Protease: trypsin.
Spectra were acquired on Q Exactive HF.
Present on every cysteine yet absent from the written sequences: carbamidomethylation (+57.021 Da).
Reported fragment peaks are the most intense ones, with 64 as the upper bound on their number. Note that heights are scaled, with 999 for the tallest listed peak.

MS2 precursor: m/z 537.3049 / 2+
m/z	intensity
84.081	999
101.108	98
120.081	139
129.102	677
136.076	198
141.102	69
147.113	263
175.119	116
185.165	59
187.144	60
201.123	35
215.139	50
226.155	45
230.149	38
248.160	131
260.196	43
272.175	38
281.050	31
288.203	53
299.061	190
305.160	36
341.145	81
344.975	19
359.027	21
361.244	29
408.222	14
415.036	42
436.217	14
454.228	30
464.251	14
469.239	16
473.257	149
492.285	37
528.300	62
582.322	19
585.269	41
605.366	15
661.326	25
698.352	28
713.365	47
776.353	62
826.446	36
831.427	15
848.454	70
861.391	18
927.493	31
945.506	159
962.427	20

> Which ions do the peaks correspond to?
84.08: imm K-NH3; 101.11: a1+; 129.10: y1-H2O+; 147.11: y1+; 226.16: b2+; 230.15: y2-H2O+; 248.16: y2+; 361.24: y3+; 464.25: b8++; 473.26: y8++; 528.30: precursor-H2O++; 585.27: b5+; 698.35: PM[Oxidation]DPKI internal; 713.37: b6+; 826.45: b7+; 831.43: y7-NH3+; 848.45: y7+; 927.49: b8+; 945.51: y8+

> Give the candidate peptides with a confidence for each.
KPM[Oxidation]DPKITK
Conf.: very high, 99%

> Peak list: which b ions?
b2, b5, b6, b7 and b8.

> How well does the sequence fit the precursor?
The calculated value is m/z 537.3048, and the resulting error is +0.2 ppm.